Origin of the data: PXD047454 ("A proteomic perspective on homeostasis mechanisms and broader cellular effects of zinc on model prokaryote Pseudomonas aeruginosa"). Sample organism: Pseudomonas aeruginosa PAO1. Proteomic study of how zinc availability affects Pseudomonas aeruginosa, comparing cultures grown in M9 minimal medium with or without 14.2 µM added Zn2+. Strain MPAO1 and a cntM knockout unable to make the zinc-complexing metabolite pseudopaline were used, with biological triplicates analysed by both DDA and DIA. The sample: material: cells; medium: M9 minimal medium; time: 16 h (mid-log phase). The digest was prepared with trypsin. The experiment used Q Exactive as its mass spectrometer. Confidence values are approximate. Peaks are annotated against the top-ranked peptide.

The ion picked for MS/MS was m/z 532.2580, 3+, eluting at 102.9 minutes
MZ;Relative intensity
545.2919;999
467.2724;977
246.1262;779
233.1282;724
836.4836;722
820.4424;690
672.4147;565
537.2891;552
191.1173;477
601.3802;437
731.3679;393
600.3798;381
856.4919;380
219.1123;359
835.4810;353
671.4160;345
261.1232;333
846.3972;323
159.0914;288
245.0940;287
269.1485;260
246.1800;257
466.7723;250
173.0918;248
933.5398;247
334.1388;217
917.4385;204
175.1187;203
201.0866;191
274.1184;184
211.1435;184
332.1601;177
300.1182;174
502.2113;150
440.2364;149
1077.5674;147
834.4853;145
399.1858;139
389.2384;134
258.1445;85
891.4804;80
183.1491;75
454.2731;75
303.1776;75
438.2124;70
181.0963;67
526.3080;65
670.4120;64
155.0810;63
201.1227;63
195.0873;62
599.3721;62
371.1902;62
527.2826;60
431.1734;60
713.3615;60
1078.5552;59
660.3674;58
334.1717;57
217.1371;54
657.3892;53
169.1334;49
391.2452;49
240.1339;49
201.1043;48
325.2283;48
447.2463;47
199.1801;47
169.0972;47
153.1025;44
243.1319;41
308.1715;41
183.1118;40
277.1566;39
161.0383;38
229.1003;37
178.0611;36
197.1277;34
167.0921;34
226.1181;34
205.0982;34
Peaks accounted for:
mz,ion
175.1187,y1 +R
303.1776,y2 +Q
440.2364,y3 +H
537.2891,y4 +P
269.1485,y4++
820.4424,y7 +PSV
891.4804,y8 +A
1077.5674,y9 +W
274.1184,b2 +C[Carbamidomethyl]L
246.1262,a2
431.1734,internal PM[Oxidation]W
502.2113,internal PM[Oxidation]WA
159.0914,immonium W
First choice: C[Carbamidomethyl]LPM[Oxidation]WAPSVPHQR (99%)
Elemental formula: C70H107N21O18S2
Mass error: -1.4 ppm
Matched intensity: 22%
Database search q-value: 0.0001
Protein: 6-phosphogluconolactonase (pgl, Q9X2N2)
Precursor neutral mass: 1593.752 Da
Order not shown by the fragments: C1-L2, P3-M4, P7-V9